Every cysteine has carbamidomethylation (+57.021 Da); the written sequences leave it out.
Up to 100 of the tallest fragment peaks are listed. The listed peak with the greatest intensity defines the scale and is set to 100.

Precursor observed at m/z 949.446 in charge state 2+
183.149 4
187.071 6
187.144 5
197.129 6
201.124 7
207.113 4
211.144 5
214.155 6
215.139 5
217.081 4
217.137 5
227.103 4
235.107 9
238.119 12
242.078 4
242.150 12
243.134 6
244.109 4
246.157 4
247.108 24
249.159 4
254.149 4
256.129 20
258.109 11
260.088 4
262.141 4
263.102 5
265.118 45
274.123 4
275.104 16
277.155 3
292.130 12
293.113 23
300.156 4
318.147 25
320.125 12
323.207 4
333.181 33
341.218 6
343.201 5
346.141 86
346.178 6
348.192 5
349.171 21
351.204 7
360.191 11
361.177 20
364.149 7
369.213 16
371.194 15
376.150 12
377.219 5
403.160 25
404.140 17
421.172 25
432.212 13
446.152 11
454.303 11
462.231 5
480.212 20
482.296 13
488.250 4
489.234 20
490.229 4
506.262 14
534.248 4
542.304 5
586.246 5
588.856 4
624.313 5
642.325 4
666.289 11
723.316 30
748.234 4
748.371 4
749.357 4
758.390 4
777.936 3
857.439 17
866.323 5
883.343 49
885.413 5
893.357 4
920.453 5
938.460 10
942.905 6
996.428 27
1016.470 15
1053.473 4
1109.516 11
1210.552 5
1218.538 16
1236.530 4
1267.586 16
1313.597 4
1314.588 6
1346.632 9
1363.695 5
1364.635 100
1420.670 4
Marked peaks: {"y2+ +DK": 262.141, "y3+ +S": 349.171, "y4+ +M": 480.212, "y5+ +W": 666.289, "y6+ +G": 723.316, "y7+ +C": 883.343, "y8+ +L": 996.428, "y9+ +L": 1109.516, "y10+ +T": 1210.552, "y11+ +G": 1267.586, "y12+ +P": 1364.635, "b2+ +EY": 293.113, "b3+ +A": 364.149, "b4+ +G": 421.172, "b5+ +I": 534.248, "y7-NH3+": 866.323, "y12-H2O+": 1346.632, "b2-H2O+": 275.104, "b3-H2O+": 346.141, "b4-H2O+": 403.160, "a2+": 265.118, "a5+": 506.262, "internal-IP-CO": 183.149, "internal-TL-CO": 187.144, "internal-TL-H2O": 197.129, "internal-YA-CO": 207.113, "internal-IP": 211.144, "internal-TL": 215.139, "internal-YA": 235.107, "internal-PGT-H2O": 238.119, "internal-AGI": 242.150, "internal-GW": 244.109, "internal-PGT": 256.129, "internal-LC": 274.123, "internal-YAG": 292.130, "internal-IPGT": 369.213, "internal-CGW": 404.140, "internal-PGTLL": 482.296, "internal-TLLC": 488.250, "internal-PGTLLC": 642.325}
Proposed sequence: EYAGIPGTLLCGWMSDK
Assignment confidence: 50%
Next best: EYAGIPGTLICGWMSDK, probability 50%
The I/L forms fit the peaks equally well.
Neutral mass: 1896.877 Da

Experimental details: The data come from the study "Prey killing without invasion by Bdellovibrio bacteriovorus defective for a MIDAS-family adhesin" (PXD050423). Sample conditions: organism: Escherichia coli prey with Bdellovibrio bacteriovorus predator; strain: B. bacteriovorus HD100 Δbd0875 on E. coli S17-1; material: empty bdelloplasts enriched by Percoll gradient; genotype: predator deletion of bd0875 (MIDAS adhesin). The peptides result from digestion with trypsin. Setup: Q Exactive, HCD.